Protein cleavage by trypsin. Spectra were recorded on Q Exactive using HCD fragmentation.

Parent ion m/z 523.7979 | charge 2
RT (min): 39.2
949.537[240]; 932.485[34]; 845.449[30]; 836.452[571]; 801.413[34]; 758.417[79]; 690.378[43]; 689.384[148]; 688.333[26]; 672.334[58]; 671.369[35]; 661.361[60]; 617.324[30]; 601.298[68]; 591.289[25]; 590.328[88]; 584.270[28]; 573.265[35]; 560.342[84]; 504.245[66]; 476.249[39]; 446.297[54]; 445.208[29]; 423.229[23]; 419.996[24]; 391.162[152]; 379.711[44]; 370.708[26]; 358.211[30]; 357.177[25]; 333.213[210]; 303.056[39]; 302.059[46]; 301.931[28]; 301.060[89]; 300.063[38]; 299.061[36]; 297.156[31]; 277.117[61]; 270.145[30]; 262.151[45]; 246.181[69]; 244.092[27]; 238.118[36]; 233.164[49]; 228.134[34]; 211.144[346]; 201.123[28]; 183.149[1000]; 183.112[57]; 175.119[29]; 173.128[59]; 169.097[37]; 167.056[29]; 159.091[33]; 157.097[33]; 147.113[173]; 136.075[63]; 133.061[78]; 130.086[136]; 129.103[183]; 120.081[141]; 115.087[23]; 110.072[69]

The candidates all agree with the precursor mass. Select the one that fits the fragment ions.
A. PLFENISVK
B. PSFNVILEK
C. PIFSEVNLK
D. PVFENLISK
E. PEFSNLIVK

A
The counts of b and y ions that match are 12 for A, 2 for B, 6 for C, 2 for D and 5 for E.

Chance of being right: 0.99
Explained peaks: 120.081 is imm. F; 129.103 is y1-H2O; 130.086 is y1-NH3; 147.113 is y1; 173.128 is int(IS-CO); 183.112 is int(IS-H2O); 183.149 is a2; 201.123 is int(IS); 211.144 is b2; 228.134 is int(NI); 244.092 is int(EN); 246.181 is y2; 277.117 is int(FE); 333.213 is y3; 357.177 is int(ENI); 358.211 is b3; 391.162 is int(FEN); 446.297 is y4; 504.245 is int(LFEN); 560.342 is y5; 584.270 is b5-NH3; 601.298 is b5; 671.369 is y6-H2O; 689.384 is y6; 801.413 is b7; 836.452 is y7; 949.537 is y8